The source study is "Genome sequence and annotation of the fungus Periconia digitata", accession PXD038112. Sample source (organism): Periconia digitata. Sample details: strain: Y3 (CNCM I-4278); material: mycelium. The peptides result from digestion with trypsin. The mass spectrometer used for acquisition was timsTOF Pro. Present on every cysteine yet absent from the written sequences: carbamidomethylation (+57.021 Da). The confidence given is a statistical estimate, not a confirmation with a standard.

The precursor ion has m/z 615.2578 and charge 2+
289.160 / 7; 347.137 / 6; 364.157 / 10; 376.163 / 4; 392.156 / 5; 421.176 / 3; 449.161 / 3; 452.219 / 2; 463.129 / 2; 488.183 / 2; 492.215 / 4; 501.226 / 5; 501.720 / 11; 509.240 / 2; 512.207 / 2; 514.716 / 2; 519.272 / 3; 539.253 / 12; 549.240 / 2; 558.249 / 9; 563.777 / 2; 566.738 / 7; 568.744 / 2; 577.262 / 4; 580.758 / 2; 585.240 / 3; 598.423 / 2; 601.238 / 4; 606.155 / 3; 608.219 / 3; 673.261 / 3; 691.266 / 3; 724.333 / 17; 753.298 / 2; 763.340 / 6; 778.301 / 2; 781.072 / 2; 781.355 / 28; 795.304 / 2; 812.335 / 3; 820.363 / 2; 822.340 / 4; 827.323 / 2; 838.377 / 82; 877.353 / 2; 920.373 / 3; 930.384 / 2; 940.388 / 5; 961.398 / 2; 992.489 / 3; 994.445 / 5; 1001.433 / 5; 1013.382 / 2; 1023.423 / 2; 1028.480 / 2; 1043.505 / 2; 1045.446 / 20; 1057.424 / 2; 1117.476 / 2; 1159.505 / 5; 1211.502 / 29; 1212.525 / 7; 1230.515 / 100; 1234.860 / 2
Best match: GGGGYGGGQSYGGR [almost certain, 99%]
Error: -17.1 ppm
Intensity explained: 42%
Backbone bonds with an ion: 8 of 13
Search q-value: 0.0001
From protein: RRM domain-containing protein (PDIGIT_LOCUS2081, A0A9W4U7F3)
Protein positions: 102-115
Observed mass: 1228.501 Da
Order taken from the database: G8-Q9, G12-R14
Peaks accounted for: 289.160 = y3, 364.157 = a5, 392.156 = b5, 452.219 = y4, 488.183 = b7-H2O, 492.215 = y10-H2O++, 501.226 = y10++, 539.253 = y5, 549.240 = y12-H2O++, 558.249 = y12++, 673.261 = b9-H2O, 691.266 = b9, 724.333 = y7, 763.340 = y8-H2O, 778.301 = b10, 781.355 = y8, 820.363 = y9-H2O, 838.377 = y9, 1001.433 = y10